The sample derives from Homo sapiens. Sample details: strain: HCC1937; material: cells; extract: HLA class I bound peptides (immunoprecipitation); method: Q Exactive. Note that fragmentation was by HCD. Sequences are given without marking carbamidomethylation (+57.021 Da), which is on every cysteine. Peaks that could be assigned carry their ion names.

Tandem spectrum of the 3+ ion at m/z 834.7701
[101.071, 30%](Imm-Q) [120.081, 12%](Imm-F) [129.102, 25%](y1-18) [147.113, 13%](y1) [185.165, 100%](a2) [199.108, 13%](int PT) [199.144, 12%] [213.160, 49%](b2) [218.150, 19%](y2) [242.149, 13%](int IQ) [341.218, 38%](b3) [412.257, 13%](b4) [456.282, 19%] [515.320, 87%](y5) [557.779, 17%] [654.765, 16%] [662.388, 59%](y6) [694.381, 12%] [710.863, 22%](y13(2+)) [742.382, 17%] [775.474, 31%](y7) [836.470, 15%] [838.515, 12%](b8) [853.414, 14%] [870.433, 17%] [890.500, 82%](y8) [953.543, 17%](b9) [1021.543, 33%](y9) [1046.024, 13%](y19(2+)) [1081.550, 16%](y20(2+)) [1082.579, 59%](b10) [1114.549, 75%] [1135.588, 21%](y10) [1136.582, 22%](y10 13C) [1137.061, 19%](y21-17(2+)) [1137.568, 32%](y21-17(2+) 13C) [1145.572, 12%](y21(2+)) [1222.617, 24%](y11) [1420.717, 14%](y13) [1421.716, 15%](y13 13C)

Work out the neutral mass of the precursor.
Multiplying (m/z − 1.00728) by 3 gives a neutral mass of 2501.288 Da.

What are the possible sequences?
VIQAGQKIDEPTSNMDIFPTVAK [firm]